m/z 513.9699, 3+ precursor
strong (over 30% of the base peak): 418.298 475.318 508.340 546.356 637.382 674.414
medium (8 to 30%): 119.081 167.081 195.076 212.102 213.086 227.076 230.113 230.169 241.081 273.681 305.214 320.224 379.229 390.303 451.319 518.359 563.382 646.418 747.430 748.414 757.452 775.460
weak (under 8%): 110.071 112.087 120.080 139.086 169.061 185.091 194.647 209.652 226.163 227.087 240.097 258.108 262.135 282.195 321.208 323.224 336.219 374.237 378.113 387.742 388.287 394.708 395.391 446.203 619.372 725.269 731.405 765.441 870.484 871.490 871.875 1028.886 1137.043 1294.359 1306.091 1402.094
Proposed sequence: [TMTpro]-LGAQTQEGK[TMTpro], probability 99%
Chemical formula: C54[13C]14H116N14[15N]4O21; Share of listed intensity explained: 72%; Cleavages seen: 8 of 8; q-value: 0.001; Measured neutral mass: 1538.888 Da; Residues the ladder does not order: none
Matched peaks: 546.36 = b3; 508.34 = y2; 475.32 = b2; 674.41 = b4; 637.38 = y3; 418.30 = b1; 451.32 = y1; 748.41 = y4-NH3; 305.21 = whole tag; 212.10 = int. QT-H2O; 775.46 = b5; 518.36 = a3; 230.11 = int. QT; 757.45 = b5-H2O; 390.30 = a1; 747.43 = y4-H2O; 646.42 = a4; 619.37 = y3-H2O; 258.11 = int. QE; 240.10 = int. QE-H2O; 226.16 = y1^2; 765.44 = y4

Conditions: Peptides were produced with trypsin as the protease. Measurements were performed with Orbitrap Exploris 480 as the instrument. Note that fragments of known charge are reported as if singly charged.